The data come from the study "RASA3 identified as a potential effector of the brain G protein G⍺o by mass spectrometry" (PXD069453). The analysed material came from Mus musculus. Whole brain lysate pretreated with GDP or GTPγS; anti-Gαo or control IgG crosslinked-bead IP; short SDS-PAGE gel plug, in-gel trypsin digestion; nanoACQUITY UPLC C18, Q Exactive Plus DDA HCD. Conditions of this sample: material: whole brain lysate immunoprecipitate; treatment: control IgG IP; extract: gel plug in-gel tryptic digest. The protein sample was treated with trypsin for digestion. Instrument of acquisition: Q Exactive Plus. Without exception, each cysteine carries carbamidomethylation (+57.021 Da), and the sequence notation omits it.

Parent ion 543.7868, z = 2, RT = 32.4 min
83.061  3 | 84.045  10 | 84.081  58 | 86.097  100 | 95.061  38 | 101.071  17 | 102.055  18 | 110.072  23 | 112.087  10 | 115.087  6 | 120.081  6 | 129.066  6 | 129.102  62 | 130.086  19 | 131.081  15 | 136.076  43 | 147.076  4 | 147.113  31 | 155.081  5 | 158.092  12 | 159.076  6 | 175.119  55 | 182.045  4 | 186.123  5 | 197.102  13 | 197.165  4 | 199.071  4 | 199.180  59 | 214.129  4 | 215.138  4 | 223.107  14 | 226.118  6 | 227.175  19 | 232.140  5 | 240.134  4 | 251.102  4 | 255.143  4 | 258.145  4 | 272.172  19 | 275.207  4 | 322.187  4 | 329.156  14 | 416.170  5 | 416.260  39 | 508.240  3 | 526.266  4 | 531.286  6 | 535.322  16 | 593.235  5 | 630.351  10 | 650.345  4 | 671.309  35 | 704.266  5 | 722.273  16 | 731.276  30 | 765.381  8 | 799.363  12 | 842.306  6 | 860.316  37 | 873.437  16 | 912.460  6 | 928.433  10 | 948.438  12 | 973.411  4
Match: GRDQVDQLR
Estimated probability: 99%
Runners-up: n/a
Chemical formula: C43H75N17O16; Calculated mass: 1085.5578 Da; Error: +1.2 ppm; Share of listed intensity explained: 35%; Bond coverage: 7 of 8; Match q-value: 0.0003; Protein: Cingulin (Cgn, P59242); Protein's organism: Mus musculus; Measured neutral mass: 1085.559 Da; Order taken from the database: G1-R2
Annotated peaks:
| m/z | ion |
|---|---|
| 175.12 | y1 +R |
| 416.26 | y3 +QL |
| 531.29 | y4 +D |
| 630.35 | y5 +V |
| 873.44 | y7 +DQ |
| 214.13 | b2 +GR |
| 329.16 | b3 +D |
| 671.31 | b6 +QVD |
| 799.36 | b7 +Q |
| 912.46 | b8 +L |
| 158.09 | y1-17 |
| 197.10 | b2-17 |
| 84.05 | imm Q-17 |
| 86.10 | imm L/I |
| 101.07 | imm Q |
| 112.09 | imm R-17 |